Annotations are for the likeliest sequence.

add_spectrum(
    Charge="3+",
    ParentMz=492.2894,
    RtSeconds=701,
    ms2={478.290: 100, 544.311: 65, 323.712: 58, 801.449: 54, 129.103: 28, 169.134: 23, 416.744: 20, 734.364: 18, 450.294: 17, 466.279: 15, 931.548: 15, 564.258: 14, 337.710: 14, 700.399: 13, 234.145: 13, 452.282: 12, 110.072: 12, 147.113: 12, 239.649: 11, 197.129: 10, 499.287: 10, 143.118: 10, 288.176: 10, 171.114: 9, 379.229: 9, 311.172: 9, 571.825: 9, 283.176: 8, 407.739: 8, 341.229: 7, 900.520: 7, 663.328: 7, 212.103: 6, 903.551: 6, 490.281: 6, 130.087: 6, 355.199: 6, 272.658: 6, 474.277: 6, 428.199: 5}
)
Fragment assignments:
m/z 147.113: y1 +K
m/z 234.145: y2 +S
m/z 544.311: y6
m/z 272.658: y6++
m/z 700.399: y8 +GV
m/z 801.449: y9 +T
m/z 900.520: y10 +V
m/z 499.287: y11++ +P
m/z 341.229: b3 +RAI
m/z 478.290: b4 +H
m/z 239.649: b4++
m/z 288.176: b5++ +P
m/z 337.710: b6++ +V
m/z 416.744: b8++ +TG
m/z 931.548: b9 +V
m/z 466.279: b9++
m/z 571.825: b12++ +PGG
m/z 129.103: y1-H2O
m/z 130.087: y1-NH3
m/z 490.281: y11-H2O++
m/z 379.229: b7-H2O++
m/z 407.739: b8-H2O++
m/z 450.294: a4
m/z 903.551: a9
m/z 169.134: int(PV-CO)
m/z 197.129: int(PV)
m/z 212.103: int(PGG)
m/z 311.172: int(GVPG)
m/z 355.199: int(PVTG)
m/z 110.072: imm. H
Peptide call: RAIHPVTGVPGGVSK [very strong]
Modified residues: none
Monoisotopic mass: 1473.8416 Da
Precursor mass error: +3.2 ppm
Bond coverage: 10 of 14
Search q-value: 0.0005
Protein: F420-non-reducing hydrogenase subunit alpha (vhuA, Q6LWL5)
Position in protein: 160-174
Species: Methanococcus maripaludis
Termini: one end was not made by the enzyme

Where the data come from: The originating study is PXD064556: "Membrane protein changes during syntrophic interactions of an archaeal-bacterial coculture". Species in the dataset: Nitratidesulfovibrio vulgaris str. Hildenborough and Methanococcus maripaludis S2. Experimental condition: treatment: monoculture; material: whole cells; medium: CCMA medium, anaerobic, 37 °C; time: stationary phase. Peptides were generated by digestion with trypsin. How were the spectra acquired? On Orbitrap Exploris 480, using HCD.